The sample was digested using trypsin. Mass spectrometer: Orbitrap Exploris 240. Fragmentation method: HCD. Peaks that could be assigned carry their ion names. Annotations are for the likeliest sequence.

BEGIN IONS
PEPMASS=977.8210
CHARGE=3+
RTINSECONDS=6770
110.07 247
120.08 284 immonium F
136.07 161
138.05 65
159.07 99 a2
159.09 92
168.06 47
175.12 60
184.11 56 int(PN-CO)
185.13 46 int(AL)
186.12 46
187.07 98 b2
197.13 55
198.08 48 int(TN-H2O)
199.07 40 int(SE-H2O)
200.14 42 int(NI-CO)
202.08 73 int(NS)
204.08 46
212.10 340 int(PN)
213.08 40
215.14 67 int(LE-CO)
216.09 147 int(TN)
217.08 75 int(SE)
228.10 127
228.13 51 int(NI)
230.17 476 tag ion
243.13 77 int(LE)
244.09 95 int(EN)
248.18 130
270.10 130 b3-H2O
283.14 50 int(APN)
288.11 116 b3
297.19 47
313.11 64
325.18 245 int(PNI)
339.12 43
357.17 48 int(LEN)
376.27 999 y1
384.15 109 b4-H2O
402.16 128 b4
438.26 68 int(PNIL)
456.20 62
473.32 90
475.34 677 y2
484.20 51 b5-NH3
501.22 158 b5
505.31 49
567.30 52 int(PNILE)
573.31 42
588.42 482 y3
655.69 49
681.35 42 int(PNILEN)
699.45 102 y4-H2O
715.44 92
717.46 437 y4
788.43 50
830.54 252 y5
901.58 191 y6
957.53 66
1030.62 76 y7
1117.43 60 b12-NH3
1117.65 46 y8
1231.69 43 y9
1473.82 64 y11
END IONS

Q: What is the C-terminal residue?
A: Lysine, written K.

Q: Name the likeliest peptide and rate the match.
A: DATNVGDEGGFAPNILENSEALELVK(+229.16) - 99%

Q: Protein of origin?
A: Gamma-enolase (Eno2, P17183), residues 203 to 228.

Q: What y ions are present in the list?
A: y1, y2, y3, y4, y5, y6, y7, y8, y9 and y11.

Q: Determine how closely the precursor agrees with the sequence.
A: The calculated m/z is 977.8310, so the error is -10.2 ppm.

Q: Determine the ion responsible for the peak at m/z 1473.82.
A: The ion at m/z 1473.82 is y11, corresponding to the last 11 residues (LENSEALELVK), charge 1+.